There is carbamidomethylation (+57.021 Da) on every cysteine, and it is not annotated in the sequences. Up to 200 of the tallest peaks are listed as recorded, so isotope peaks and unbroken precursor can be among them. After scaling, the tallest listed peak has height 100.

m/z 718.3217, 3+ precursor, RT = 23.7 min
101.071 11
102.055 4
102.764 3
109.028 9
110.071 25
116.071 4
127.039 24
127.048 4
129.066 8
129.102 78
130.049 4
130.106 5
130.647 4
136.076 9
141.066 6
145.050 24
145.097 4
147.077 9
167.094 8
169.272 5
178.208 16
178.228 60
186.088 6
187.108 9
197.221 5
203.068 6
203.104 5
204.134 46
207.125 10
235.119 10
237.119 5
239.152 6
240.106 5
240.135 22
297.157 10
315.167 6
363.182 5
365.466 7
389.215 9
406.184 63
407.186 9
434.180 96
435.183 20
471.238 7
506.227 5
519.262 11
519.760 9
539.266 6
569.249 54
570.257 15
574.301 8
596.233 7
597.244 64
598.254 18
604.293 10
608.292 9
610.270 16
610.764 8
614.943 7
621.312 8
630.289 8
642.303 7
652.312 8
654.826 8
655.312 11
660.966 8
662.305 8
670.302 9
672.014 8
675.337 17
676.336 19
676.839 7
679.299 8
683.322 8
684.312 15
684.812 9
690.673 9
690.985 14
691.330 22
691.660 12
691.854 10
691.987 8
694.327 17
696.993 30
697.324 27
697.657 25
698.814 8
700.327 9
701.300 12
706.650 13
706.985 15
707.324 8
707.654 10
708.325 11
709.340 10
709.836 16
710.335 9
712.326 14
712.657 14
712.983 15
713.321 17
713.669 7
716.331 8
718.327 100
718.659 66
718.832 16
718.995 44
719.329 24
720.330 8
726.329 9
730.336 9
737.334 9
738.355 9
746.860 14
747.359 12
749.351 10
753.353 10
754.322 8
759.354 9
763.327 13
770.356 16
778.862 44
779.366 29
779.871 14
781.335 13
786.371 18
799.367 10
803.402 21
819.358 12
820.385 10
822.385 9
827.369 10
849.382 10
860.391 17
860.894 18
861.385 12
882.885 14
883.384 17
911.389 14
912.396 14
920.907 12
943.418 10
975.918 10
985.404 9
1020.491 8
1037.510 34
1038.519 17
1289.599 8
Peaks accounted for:
204.13,y2
389.22,y4
574.30,y6
675.34,y7
803.40,y8
1037.51,y10
519.26,y10++
730.34,y14++
778.86,y15++
860.39,y16++
434.18,b4
597.24,b5
781.34,b7
882.89,b16++
911.39,b17++
187.11,y2-NH3
315.17,y3-NH3
786.37,y8-NH3
1020.49,y10-NH3
604.29,y12-H2O++
746.86,y15-CH4SO++
770.36,y15-NH3++
763.33,b7-H2O
406.18,a4
569.25,a5
696.99,prec-CH4SO+++
712.33,prec-H2O+++
718.33,prec+++
101.07,Imm-Q
110.07,Imm-H
136.08,Imm-Y
407.19,a4 iso1
435.18,b4 iso1
519.76,y10++ iso1
570.26,a5 iso1
697.32,prec-CH4SO+++ iso1
697.66,prec-CH4SO+++ iso2
712.66,prec-H2O+++ iso1
718.66,prec+++ iso1
719.00,prec+++ iso2
719.33,prec+++ iso3
747.36,y15-CH4SO++ iso1
779.37,y15++ iso1
779.87,y15++ iso2
860.89,y16++ iso1
883.38,b16++ iso1
1038.52,y10 iso1
Peptide: [Gln->pyro-Glu]-QQGHYPSM[Oxidation]TSPHQTGQGQKG (prob. 99%)
Modified residues: cyclisation to pyroglutamate on the N-terminus and oxidation on M8; Molecular formula: C89H133N29O32S; Theoretical neutral mass: 2151.9392 Da; Precursor mass error: +1.9 ppm; Explained intensity: 52%; Backbone bonds with an ion: 11 of 19; Neutral mass: 2151.943 Da

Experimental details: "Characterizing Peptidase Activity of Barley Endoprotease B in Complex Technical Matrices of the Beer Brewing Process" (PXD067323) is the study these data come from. Organisms in this study: Hordeum vulgare subsp. vulgare and Komagataella phaffii. The spectra come from peptides that were not subjected to protease digestion. Mass spectrometer Orbitrap Fusion Lumos, fragmentation HCD.